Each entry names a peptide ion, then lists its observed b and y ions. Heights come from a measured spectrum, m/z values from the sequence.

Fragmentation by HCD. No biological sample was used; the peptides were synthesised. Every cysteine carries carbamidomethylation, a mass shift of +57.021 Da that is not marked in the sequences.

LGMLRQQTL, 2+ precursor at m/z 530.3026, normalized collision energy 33
132.102 14 y1
171.113 19 b2
233.150 30 y2
302.153 12 b3
350.202 2 b6²⁺
361.208 2 y3
414.231 8 b7²⁺
445.250 2 y7²⁺
464.755 7 b8²⁺
571.338 15 b5
645.368 32 y5
699.397 17 b6
758.452 46 y6
827.456 39 b7
889.492 33 y7
928.503 17 b8
946.514 100 y8

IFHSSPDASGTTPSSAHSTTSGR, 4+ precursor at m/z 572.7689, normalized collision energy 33
175.119 4 y1
363.176 13 y11³⁺
373.183 4 y7²⁺
392.685 8 b7²⁺
398.219 7 b3
408.702 2 y8²⁺
420.220 3 y4
428.203 3 b8²⁺
452.218 9 y9²⁺
471.719 3 b9²⁺
485.251 4 b4
495.734 14 y10²⁺
500.230 3 b10²⁺
502.238 2 y16³⁺
521.268 8 y5
544.260 100 y11²⁺
550.754 3 b11²⁺
560.925 2 b17³⁺
572.283 92 b5
572.931 5 y18³⁺
594.784 20 y12²⁺
608.300 17 y6
645.308 5 y13²⁺
673.818 13 y14²⁺
686.312 3 b21³⁺
717.334 6 y15²⁺
745.359 11 y7
784.362 12 b7
810.366 5 y17²⁺
816.396 6 y8
855.400 11 b8
903.428 5 y9
942.432 5 b9
990.460 4 y10
999.453 4 b10
1087.513 14 y11

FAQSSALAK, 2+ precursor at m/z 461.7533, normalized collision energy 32
147.113 23 y1
218.150 55 y2
219.113 72 b2
245.155 2 y5²⁺
288.671 1 y6²⁺
331.234 33 y3
347.171 10 b3
352.701 7 y7²⁺
388.219 2 y8²⁺
402.271 17 y4
434.203 2 b4
489.303 29 y5
521.235 1 b5
576.335 100 y6
592.273 1 b6
704.394 75 y7
775.431 60 y8

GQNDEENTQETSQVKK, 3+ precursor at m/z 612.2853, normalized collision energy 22
147.113 1 y1
186.087 27 b2
275.208 1 y2
300.130 2 b3
345.711 1 y6²⁺
374.276 1 y3
410.232 1 y7²⁺
415.157 2 b4
474.261 1 y8²⁺
524.785 1 y9²⁺
544.200 1 b5
581.807 3 y10²⁺
589.367 1 y5
646.328 7 y11²⁺
673.242 1 b6
690.414 1 y6
710.849 10 y12²⁺
768.363 18 y13²⁺
819.457 2 y7
825.384 100 y14²⁺
947.516 1 y8
1162.606 1 y10

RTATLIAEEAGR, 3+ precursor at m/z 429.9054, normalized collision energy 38
152.092 1 y3²⁺
175.119 30 y1
232.140 15 y2
258.156 1 b2
272.166 3 b5²⁺
303.178 42 y3
329.193 5 b3
430.241 63 b4
432.220 44 y4
543.325 100 b5
561.263 39 y5
632.300 76 y6
656.409 25 b6
727.446 7 b7
745.384 8 y7
856.489 2 b8

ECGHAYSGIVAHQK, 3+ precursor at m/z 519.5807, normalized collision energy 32
147.113 44 y1
206.619 7 y3²⁺
275.171 19 y2
291.672 29 y5²⁺
412.230 47 y3
483.267 68 y4
537.291 12 y10²⁺
555.198 14 b5
582.336 100 y5
634.331 17 y12²⁺
695.420 11 y6
714.346 11 y13²⁺
752.441 15 y7
839.473 8 y8
862.315 47 b8
975.399 22 b9

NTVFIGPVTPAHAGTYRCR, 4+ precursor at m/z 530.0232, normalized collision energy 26
175.119 2 y1
216.098 21 b2
315.166 14 b3
396.861 17 y10³⁺
430.544 5 y11³⁺
462.235 8 b4
495.918 28 y13³⁺
510.743 4 y8²⁺
514.925 50 y14³⁺
546.262 2 y9²⁺
552.619 17 y15³⁺
575.319 2 b5
594.788 74 y10²⁺
601.642 13 y16³⁺
617.833 1 b12²⁺
632.340 2 b6
634.665 4 y17³⁺
645.312 34 y11²⁺
694.846 15 y12²⁺
743.373 30 y13²⁺
771.883 100 y14²⁺
828.425 19 y15²⁺
901.960 2 y16²⁺

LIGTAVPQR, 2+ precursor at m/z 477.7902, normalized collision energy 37
175.119 12 y1
227.175 10 b2
250.153 1 y4²⁺
284.197 2 b3
303.178 1 y2
385.245 1 b4
400.230 32 y3
456.282 1 b5
499.299 10 y4
570.336 14 y5
671.383 7 y6
728.405 100 y7
841.489 6 y8

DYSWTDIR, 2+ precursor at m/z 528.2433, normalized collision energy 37
175.119 17 y1
279.098 13 b2
288.203 100 y2
366.130 2 b3
403.230 6 y3
504.278 19 y4
690.357 19 y5
777.389 49 y6